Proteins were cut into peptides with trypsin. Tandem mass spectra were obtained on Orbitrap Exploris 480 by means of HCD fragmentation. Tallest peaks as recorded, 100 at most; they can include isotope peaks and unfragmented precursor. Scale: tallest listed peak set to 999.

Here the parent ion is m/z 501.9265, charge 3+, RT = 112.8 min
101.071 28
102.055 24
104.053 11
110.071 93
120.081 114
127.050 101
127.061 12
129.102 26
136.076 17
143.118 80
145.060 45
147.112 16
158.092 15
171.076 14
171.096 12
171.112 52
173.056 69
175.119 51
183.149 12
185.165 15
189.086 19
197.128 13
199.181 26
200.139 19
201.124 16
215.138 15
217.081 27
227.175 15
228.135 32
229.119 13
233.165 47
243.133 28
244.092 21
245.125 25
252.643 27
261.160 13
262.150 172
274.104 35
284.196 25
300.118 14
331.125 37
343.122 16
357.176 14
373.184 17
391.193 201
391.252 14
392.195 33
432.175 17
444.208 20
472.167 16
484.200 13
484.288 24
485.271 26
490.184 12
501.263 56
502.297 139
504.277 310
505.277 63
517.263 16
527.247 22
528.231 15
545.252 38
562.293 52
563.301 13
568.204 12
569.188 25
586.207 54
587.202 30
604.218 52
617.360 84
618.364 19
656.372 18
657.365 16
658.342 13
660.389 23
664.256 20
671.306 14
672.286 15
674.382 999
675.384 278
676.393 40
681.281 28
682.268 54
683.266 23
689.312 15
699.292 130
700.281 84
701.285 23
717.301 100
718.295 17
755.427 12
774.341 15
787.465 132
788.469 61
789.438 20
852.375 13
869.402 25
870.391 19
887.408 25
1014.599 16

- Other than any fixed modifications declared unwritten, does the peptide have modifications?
  Nope.

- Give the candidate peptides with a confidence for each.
  1. GDTSENLIGLLESR	99%

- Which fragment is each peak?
    102.055 imm. E
  143.118 int. IG-CO
  145.060 a2
  158.092 y1-NH3
  171.076 int. TS-H2O
  171.112 int. IG
  173.056 b2
  175.119 y1
  189.086 int. TS
  199.181 int. LI-CO
  200.139 int. NL-CO
  215.138 int. LE-CO
  217.081 int. DT
  227.175 int. LI
  228.135 int. NL
  243.133 int. LE
  244.092 int. EN
  245.125 y2-NH3
  252.643 y4++
  262.150 y2
  274.104 b3
  284.196 int. LIG
  331.125 int. SEN
  343.122 b4-H2O
  357.176 int. ENL
  373.184 y3-H2O
  391.193 y3
  392.195 y3 13C
  432.175 int. TSEN
  444.208 int. SENL
  472.167 b5-H2O
  504.277 y4
  505.277 y4 13C
  586.207 b6-H2O
  604.218 b6
  617.360 y5
  618.364 y5 13C
  656.372 y6-H2O
  674.382 y6
  675.384 y6 13C
  676.393 y6 13C2
  689.312 a7
  699.292 b7-H2O
  700.281 b7-NH3
  701.285 b7-NH3 13C
  717.301 b7
  787.465 y7
  788.469 y7 13C
  869.402 b9-H2O
  887.408 b9
  1014.599 y9